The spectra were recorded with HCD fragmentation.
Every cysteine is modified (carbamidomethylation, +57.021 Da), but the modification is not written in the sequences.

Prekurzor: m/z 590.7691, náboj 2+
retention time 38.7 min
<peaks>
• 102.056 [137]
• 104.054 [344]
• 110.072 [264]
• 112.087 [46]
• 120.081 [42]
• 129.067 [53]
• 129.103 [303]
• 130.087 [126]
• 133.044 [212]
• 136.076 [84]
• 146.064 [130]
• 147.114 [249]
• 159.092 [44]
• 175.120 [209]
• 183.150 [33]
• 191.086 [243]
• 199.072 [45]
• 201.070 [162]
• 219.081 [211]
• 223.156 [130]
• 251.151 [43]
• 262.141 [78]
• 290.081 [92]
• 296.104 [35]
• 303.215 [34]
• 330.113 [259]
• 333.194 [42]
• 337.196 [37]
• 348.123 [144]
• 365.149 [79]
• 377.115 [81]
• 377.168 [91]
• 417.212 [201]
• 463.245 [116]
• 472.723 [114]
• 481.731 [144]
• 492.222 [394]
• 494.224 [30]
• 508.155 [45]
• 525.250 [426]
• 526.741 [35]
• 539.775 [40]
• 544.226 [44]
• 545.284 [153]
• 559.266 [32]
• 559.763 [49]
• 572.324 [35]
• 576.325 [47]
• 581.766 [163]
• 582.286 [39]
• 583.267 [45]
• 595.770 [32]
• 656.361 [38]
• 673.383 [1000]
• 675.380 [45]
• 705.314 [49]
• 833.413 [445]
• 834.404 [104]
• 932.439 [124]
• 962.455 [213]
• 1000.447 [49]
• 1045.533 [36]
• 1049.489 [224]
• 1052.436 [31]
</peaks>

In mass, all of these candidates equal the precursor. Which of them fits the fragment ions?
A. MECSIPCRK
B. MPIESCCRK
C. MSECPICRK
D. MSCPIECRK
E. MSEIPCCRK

Candidate C.

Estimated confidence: 0.99
Ions assigned: 147.114 [y1]; 303.215 [y2]; 463.245 [y3]; 576.325 [y4]; 673.383 [y5]; 337.196 [y5^2]; 833.413 [y6]; 417.212 [y6^2]; 962.455 [y7]; 481.731 [y7^2]; 1049.489 [y8]; 525.250 [y8^2]; 219.081 [b2]; 348.123 [b3]; 508.155 [b4]; 129.103 [y1-H2O]; 130.087 [y1-NH3]; 656.361 [y5-NH3]; 472.723 [y7-H2O^2]; 201.070 [b2-H2O]; 330.113 [b3-H2O]; 191.086 [a2]; 581.766 [p-H2O^2]; 290.081 [int EC]; 377.115 [int SEC]; 102.056 [immonium E]; 104.054 [immonium M]; 112.087 [immonium R-NH3]; 133.044 [immonium C(cam)]